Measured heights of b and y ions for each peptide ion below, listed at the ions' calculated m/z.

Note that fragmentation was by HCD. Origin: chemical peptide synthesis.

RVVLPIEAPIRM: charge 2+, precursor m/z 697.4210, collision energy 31
150.058: 9 "y1"; 355.245: 6 "b3"; 404.258: 11 "b7 2+"; 439.777: 5 "b8 2+"; 463.760: 8 "y8 2+"; 468.329: 21 "b4"; 516.296: 8 "y4"; 587.333: 100 "y5"; 622.896: 55 "b11 2+"; 807.509: 88 "b7"
878.546: 49 "b8"; 926.513: 35 "y8"; 1039.597: 15 "y9"; 1088.683: 8 "b10"; 1138.665: 18 "y10"; 1237.734: 29 "y11"

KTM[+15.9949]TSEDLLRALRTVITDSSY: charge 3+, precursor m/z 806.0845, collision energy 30
182.081: 68 "y1"; 230.150: 17 "b2"; 269.113: 38 "y2"; 283.136: 3 "b5 2+"; 356.145: 7 "y3"; 377.185: 6 "b3"; 478.233: 3 "b4"; 572.220: 6 "y5"; 596.306: 4 "b10 2+"; 688.366: 45 "b12 2+"
804.459: 100 "y14 2+"; 809.335: 30 "b7"; 861.973: 12 "y15 2+"; 923.017: 6 "b16 2+"; 926.494: 7 "y16 2+"; 970.010: 30 "y17 2+"; 1020.534: 36 "y18 2+"; 1031.054: 9 "b18 2+"; 1074.570: 10 "b19 2+"; 1094.052: 45 "y19 2+"
1118.086: 14 "b20 2+"; 1144.576: 84 "y20 2+"

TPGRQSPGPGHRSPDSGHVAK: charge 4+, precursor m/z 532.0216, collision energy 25
314.164: 33 "b6 2+"; 391.201: 33 "b8 2+"; 448.897: 67 "y13 3+"; 449.225: 33 "y9 2+"; 500.255: 67 "y15 3+"; 603.623: 33 "b18 3+"; 624.316: 17 "y12 2+"; 627.321: 17 "b6"; 636.646: 33 "b19 3+"; 642.993: 100 "y19 3+"
660.325: 33 "b20 3+"; 672.842: 67 "y13 2+"; 675.344: 83 "y20 3+"; 701.353: 50 "y14 2+"; 749.879: 33 "y15 2+"; 781.395: 33 "b8"

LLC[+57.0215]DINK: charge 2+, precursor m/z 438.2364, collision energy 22
147.113: 4 "y1"; 227.175: 26 "b2"; 261.156: 4 "y2"; 325.152: 5 "y5 2+"; 374.240: 3 "y3"; 381.694: 8 "y6 2+"; 387.206: 3 "b3"; 489.267: 7 "y4"; 502.233: 2 "b4"; 615.317: 1 "b5"
649.297: 100 "y5"; 729.360: 1 "b6"; 762.381: 22 "y6"

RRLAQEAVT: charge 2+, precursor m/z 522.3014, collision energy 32
120.066: 12 "y1"; 219.134: 9 "y2"; 313.198: 8 "b5 2+"; 377.720: 85 "b6 2+"; 413.238: 100 "b7 2+"; 462.772: 82 "b8 2+"; 497.331: 4 "b4"; 625.389: 2 "b5"; 754.432: 3 "b6"; 825.469: 12 "b7"
887.495: 2 "y8"; 924.537: 2 "b8"

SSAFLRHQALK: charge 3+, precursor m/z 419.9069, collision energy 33
147.113: 65 "y1"; 175.071: 45 "b2"; 246.108: 4 "b3"; 260.197: 36 "y2"; 298.679: 2 "y5 2+"; 331.234: 20 "y3"; 376.730: 8 "y6 2+"; 433.272: 30 "y7 2+"; 459.293: 8 "y4"; 464.243: 10 "b8 2+"
499.762: 4 "b9 2+"; 506.806: 69 "y8 2+"; 542.325: 100 "y9 2+"; 556.304: 10 "b10 2+"; 585.841: 59 "y10 2+"; 596.352: 12 "y5"; 662.362: 2 "b6"; 752.453: 12 "y6"; 799.421: 4 "b7"; 865.537: 9 "y7"
1012.605: 4 "y8"

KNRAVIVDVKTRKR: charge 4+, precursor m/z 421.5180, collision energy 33
175.119: 28 "y1"; 235.645: 1 "b4 2+"; 280.685: 1 "y4 2+"; 285.180: 7 "b5 2+"; 303.214: 3 "y2"; 334.545: 4 "y8 3+"; 341.722: 5 "b6 2+"; 344.732: 7 "y5 2+"; 394.267: 93 "y6 2+"; 399.246: 1 "b3"
448.769: 5 "b8 2+"; 451.780: 67 "y7 2+"; 470.283: 3 "b4"; 480.976: 4 "y12 3+"; 498.303: 2 "b9 2+"; 501.314: 94 "y8 2+"; 503.651: 2 "b13 3+"; 518.990: 100 "y13 3+"; 557.856: 43 "y9 2+"; 560.363: 3 "y4"
569.352: 11 "b5"; 607.391: 5 "y10 2+"; 642.909: 4 "y11 2+"; 682.436: 6 "b6"; 688.458: 2 "y5"; 690.925: 4 "b12 2+"; 902.553: 1 "y7"

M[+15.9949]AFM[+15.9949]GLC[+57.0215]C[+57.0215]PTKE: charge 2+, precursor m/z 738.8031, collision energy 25
148.060: 6 "y1"; 219.080: 45 "b2"; 276.155: 26 "y2"; 366.148: 51 "b3"; 377.203: 7 "y3"; 474.256: 70 "y4"; 513.184: 29 "b4"; 556.233: 9 "y9 2+"; 570.205: 5 "b5"; 629.767: 49 "y10 2+"
634.286: 32 "y5"; 665.277: 11 "b11 2+"; 683.289: 18 "b6"; 794.317: 45 "y6"; 843.320: 15 "b7"; 907.401: 17 "y7"; 964.423: 100 "y8"; 1003.350: 32 "b8"; 1111.458: 72 "y9"; 1201.451: 22 "b10"
1258.526: 63 "y10"; 1329.564: 9 "y11"

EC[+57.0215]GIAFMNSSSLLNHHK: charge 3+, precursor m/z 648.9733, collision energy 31
147.113: 38 "y1"; 284.172: 35 "y2"; 290.081: 14 "b2"; 347.102: 25 "b3"; 421.231: 25 "y3"; 535.274: 69 "y4"; 568.794: 36 "y10 2+"; 634.314: 68 "y11 2+"; 648.358: 30 "y5"; 707.848: 53 "y12 2+"
743.367: 100 "y13 2+"; 761.442: 14 "y6"; 799.909: 12 "y14 2+"; 828.420: 41 "y15 2+"; 848.474: 28 "y7"; 935.506: 35 "y8"; 1022.538: 37 "y9"; 1136.581: 41 "y10"; 1267.621: 10 "y11"

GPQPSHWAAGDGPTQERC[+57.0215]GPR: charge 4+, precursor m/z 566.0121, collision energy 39
155.081: 14 "b2"; 175.119: 4 "y1"; 272.172: 2 "y2"; 283.140: 3 "b3"; 323.166: 3 "y5 2+"; 329.193: 3 "y3"; 451.717: 1 "y7 2+"; 489.224: 4 "y4"; 502.241: 2 "y8 2+"; 550.767: 4 "y9 2+"
579.278: 100 "y10 2+"; 598.941: 4 "y16 3+"; 604.284: 2 "b6"; 636.791: 3 "y11 2+"; 645.325: 2 "y5"; 660.303: 1 "y18 3+"; 665.302: 12 "y12 2+"; 700.820: 23 "y13 2+"; 736.339: 38 "y14 2+"; 829.379: 29 "y15 2+"
897.908: 2 "y16 2+"; 941.424: 3 "y17 2+"

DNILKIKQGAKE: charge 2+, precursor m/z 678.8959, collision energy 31
230.077: 100 "b2"; 276.155: 26 "y2"; 343.161: 74 "b3"; 404.214: 14 "y4"; 451.277: 9 "y8 2+"; 456.245: 20 "b4"; 507.819: 17 "y9 2+"; 532.273: 11 "y5"; 564.361: 17 "y10 2+"; 605.369: 71 "b11 2+"
621.382: 26 "y11 2+"; 660.367: 31 "y6"; 697.424: 23 "b6"; 773.452: 40 "y7"; 901.547: 51 "y8"; 953.578: 6 "b8"; 1014.631: 46 "y9"; 1081.636: 11 "b10"

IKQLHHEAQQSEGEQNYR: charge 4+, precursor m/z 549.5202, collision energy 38
175.119: 32 "y1"; 242.186: 12 "b2"; 290.646: 1 "y4 2+"; 319.847: 2 "b8 3+"; 338.182: 26 "y2"; 362.533: 11 "b9 3+"; 370.245: 10 "b3"; 434.230: 2 "b11 3+"; 443.748: 7 "b7 2+"; 452.225: 54 "y3"
479.267: 22 "b8 2+"; 483.329: 2 "b4"; 543.296: 51 "b9 2+"; 580.284: 77 "y4"; 607.325: 16 "b10 2+"; 620.388: 11 "b5"; 650.841: 4 "b11 2+"; 709.326: 15 "y5"; 715.363: 2 "b12 2+"; 743.873: 5 "b13 2+"
757.447: 7 "b6"; 766.348: 100 "y6"; 872.424: 2 "b15 2+"; 886.489: 7 "b7"; 895.390: 22 "y7"; 957.526: 11 "b8"; 982.422: 9 "y8"; 1085.585: 7 "b9"

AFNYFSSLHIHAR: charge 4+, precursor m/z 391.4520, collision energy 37
175.119: 41 "y1"; 192.111: 2 "y3 2+"; 219.113: 40 "b2"; 246.156: 25 "y2"; 248.653: 2 "y4 2+"; 317.183: 57 "y5 2+"; 333.156: 32 "b3"; 373.725: 8 "y6 2+"; 383.215: 88 "y3"; 417.241: 9 "y7 2+"
460.757: 15 "y8 2+"; 496.219: 4 "b4"; 496.299: 100 "y4"; 534.291: 3 "y9 2+"; 633.358: 58 "y5"; 746.442: 11 "y6"; 833.474: 6 "y7"; 920.506: 8 "y8"

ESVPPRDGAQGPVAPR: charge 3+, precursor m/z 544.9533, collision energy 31
175.119: 3 "y1"; 217.082: 5 "b2"; 270.169: 7 "y5 2+"; 272.172: 2 "y2"; 298.679: 4 "y6 2+"; 343.209: 6 "y3"; 442.277: 5 "y4"; 539.330: 11 "y5"; 562.302: 2 "y11 2+"; 596.352: 15 "y6"
610.828: 25 "y12 2+"; 659.355: 100 "y13 2+"; 708.889: 8 "y14 2+"; 724.410: 1 "y7"; 752.405: 3 "y15 2+"; 852.469: 2 "y9"